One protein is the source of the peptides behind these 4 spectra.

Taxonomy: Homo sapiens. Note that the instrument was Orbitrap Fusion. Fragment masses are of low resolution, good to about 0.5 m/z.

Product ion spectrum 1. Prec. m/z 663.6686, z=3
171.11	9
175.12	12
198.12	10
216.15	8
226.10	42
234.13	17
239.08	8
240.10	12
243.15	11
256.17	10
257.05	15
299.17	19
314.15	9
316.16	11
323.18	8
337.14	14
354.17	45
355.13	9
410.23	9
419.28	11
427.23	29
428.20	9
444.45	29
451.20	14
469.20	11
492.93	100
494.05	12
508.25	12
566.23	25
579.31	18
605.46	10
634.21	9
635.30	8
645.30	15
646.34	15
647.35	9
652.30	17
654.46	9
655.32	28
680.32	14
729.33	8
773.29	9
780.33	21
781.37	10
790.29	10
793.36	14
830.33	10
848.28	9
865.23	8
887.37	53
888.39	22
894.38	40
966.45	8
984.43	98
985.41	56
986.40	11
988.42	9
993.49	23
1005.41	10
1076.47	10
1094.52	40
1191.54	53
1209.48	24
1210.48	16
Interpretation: IGQQPQQPGAPPQQDYTK(+8) (prob. 99%)
Peaks accounted for: 256.17 y2, 419.28 y3, 790.29 y6, 887.37 y7, 984.43 y8, 492.93 y8++, 1209.48 y11, 605.46 y11++, 171.11 b2, 299.17 b3, 427.23 b4, 652.30 b6, 780.33 b7, 1005.41 b10, 239.08 y2-NH3, 966.45 y8-H2O, 655.32 b13-H2O++, 428.20 b4 isotope, 781.37 b7 isotope, 888.39 y7 isotope, 985.41 y8 isotope, 1210.48 y11 isotope

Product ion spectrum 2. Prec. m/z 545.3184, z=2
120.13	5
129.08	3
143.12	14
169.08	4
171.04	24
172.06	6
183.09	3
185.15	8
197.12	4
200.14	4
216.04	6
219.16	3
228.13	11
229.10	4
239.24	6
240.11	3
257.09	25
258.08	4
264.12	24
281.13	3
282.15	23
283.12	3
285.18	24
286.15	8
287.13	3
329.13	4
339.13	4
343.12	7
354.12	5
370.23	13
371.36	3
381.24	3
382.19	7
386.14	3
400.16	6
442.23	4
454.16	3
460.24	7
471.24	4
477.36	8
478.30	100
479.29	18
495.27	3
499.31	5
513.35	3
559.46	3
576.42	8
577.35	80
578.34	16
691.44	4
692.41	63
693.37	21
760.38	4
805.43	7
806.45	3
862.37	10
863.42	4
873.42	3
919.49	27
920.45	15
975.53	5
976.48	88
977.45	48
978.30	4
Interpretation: IGGGIDVPVPR(+10) (prob. 99%)
Peaks accounted for: 185.15 y1, 282.15 y2, 381.24 y3, 478.30 y4, 577.35 y5, 692.41 y6, 805.43 y7, 862.37 y8, 919.49 y9, 976.48 y10, 171.04 b2, 228.13 b3, 285.18 b4, 513.35 b6, 264.12 y2-H2O, 495.27 b6-H2O, 691.44 b8-H2O, 143.12 a2, 200.14 a3, 257.09 a4, 370.23 a5, 479.29 y4 isotope, 578.34 y5 isotope, 693.37 y6 isotope, 806.45 y7 isotope, 863.42 y8 isotope, 920.45 y9 isotope, 977.45 y10 isotope

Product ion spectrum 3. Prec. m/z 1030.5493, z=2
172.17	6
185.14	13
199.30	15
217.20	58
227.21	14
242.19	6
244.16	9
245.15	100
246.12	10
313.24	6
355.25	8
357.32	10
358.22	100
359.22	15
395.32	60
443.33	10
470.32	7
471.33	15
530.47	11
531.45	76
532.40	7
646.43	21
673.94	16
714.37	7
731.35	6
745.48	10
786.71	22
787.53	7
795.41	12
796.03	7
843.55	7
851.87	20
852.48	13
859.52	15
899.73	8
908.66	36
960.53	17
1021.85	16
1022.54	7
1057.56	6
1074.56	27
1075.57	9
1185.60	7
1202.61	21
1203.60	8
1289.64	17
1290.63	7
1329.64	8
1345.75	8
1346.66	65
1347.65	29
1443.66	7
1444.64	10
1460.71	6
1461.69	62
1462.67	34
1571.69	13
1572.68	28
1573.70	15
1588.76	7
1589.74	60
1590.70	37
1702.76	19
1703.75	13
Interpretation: MILIQDGSQNTNVDK(+8)PLR(+10) (prob. 99%)
Peaks accounted for: 185.14 y1, 395.32 y3, 531.45 y4, 646.43 y5, 745.48 y6, 859.52 y7, 960.53 y8, 1074.56 y9, 1202.61 y10, 1289.64 y11, 1346.66 y12, 673.94 y12++, 1461.69 y13, 731.35 y13++, 1589.74 y14, 795.41 y14++, 1702.76 y15, 851.87 y15++, 908.66 y16++, 245.15 b2, 358.22 b3, 471.33 b4, 714.37 b6, 1057.56 y9-NH3, 1185.60 y10-NH3, 1329.64 y12-NH3, 1443.66 y13-H2O, 1444.64 y13-NH3, 1571.69 y14-H2O, 1572.68 y14-NH3, 227.21 b2-H2O, 217.20 a2, 443.33 a4, 359.22 b3 isotope, 532.40 y4 isotope, 1075.57 y9 isotope, 1203.60 y10 isotope, 1290.63 y11 isotope, 1347.65 y12 isotope, 1462.67 y13 isotope, 1573.70 y14-NH3 isotope, 1590.70 y14 isotope, 1703.75 y15 isotope

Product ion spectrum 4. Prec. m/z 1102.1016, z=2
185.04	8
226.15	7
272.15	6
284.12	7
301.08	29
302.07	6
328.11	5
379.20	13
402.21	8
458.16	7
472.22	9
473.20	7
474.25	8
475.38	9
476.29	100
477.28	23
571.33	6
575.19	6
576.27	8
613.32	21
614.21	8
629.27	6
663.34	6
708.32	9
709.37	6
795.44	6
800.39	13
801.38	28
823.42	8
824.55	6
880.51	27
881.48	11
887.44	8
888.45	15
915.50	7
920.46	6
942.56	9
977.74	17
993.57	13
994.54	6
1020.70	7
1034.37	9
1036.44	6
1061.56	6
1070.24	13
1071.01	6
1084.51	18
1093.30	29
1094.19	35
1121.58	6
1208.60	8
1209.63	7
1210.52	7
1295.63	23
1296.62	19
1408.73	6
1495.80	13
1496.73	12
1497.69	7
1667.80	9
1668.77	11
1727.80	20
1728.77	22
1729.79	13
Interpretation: K(+8)LASQGDSISSQLGPIHPPPR(+10) (prob. 99%)
Peaks accounted for: 185.04 y1, 379.20 y3, 476.29 y4, 613.32 y5, 823.42 y7, 880.51 y8, 993.57 y9, 1121.58 y10, 1208.60 y11, 1295.63 y12, 1408.73 y13, 1495.80 y14, 1667.80 y16, 977.74 y19++, 1034.37 y20++, 708.32 b7, 795.44 b8, 1210.52 b12, 1727.80 b17, 458.16 y4-H2O, 575.19 b6-H2O, 576.27 b6-NH3, 1093.30 prec-H2O++, 477.28 y4 isotope, 614.21 y5 isotope, 824.55 y7 isotope, 881.48 y8 isotope, 994.54 y9 isotope, 1209.63 y11 isotope, 1296.62 y12 isotope, 1496.73 y14 isotope, 1668.77 y16 isotope, 1728.77 b17 isotope

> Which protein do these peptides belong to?
Far upstream element-binding protein 2 (KHSRP, Q92945).

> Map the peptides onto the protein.
KLASQGDSISSQLGPIHPPPR (122-142), MILIQDGSQNTNVDKPLR (267-284), IGGGIDVPVPR (321-331), IGQQPQQPGAPPQQDYTK (629-646).

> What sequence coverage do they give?
The peptides cover 68 of the 711 residues, i.e. 10%.